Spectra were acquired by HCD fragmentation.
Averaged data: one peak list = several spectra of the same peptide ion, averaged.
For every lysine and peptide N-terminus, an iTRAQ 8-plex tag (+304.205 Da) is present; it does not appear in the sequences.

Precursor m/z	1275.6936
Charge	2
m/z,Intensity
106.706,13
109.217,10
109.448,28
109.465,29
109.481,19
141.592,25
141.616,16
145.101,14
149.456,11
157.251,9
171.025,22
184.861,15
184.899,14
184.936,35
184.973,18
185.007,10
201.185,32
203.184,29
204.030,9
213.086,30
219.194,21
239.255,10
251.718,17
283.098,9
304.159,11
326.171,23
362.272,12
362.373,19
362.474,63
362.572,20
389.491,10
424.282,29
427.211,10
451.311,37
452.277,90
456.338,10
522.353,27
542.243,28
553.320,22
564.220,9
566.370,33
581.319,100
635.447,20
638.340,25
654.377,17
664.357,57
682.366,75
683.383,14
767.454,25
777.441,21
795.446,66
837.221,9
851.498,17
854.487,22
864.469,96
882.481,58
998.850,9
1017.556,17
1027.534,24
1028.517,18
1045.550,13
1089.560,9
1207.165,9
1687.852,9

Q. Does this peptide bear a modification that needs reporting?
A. None to report.

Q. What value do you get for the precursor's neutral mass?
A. Mass (neutral) 2549.373 Da, computed as (m/z − 1.00728) × 2.

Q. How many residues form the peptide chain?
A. 17 residues.

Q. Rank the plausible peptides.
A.
#1 FETLSYLPDLTDSELAK (99%)

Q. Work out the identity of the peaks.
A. y1+ = 451.311; y2+ = 522.353; y3+ = 635.447; y5+ = 851.498; b1+ = 452.277; b2+ = 581.319; b3+ = 682.366; b4+ = 795.446; b5+ = 882.481; b6+ = 1045.550; b3-H2O+ = 664.357; b4-H2O+ = 777.441; b5-H2O+ = 864.469; b6-H2O+ = 1027.534; a1+ = 424.282; a2+ = 553.320; a3+ = 654.377; a4+ = 767.454; a5+ = 854.487; a6+ = 1017.556; int. PD = 213.086; int. LPD = 326.171; int. PDLT = 427.211; int. PDLTD = 542.243

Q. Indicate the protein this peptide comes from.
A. Ribulose bisphosphate carboxylase small subunit 1A, chloroplastic (RBCS-1A, P10795), residues 67 to 83.